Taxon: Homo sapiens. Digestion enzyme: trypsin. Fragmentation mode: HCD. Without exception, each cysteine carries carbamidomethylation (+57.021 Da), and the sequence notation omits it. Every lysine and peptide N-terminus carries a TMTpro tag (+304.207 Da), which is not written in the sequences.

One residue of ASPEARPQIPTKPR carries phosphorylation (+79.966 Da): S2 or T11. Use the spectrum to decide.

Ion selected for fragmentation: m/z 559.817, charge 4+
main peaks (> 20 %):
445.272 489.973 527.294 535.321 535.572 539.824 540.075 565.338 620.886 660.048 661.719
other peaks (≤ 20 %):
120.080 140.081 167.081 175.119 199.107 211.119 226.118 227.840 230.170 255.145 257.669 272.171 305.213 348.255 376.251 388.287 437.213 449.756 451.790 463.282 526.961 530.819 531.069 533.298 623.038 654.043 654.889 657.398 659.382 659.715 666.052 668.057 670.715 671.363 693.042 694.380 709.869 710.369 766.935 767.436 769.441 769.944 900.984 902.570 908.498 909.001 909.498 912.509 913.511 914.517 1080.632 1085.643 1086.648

Ion evidence (y10(3+) at 489.973, y12(3+) at 565.338 and y8(2+) at 620.886) fits S2, not T11. S2 bears the modification, and the peptide is AS[Phospho]PEARPQIPTKPR.

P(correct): 0.99
Peaks accounted for: {"y1": 175.119, "y2-17": 255.145, "y2": 272.171, "intact tag": 305.213, "a1": 348.255, "b1": 376.251, "b2-98": 445.272, "b6-98(2+)": 449.756, "y5(2+)": 451.790, "y10(3+)": 489.973, "prec-98(4+)": 535.321, "prec-98(4+) iso1": 535.572, "y12(3+)": 565.338, "y8(2+)": 620.886, "b4-98": 671.363, "y5": 902.570}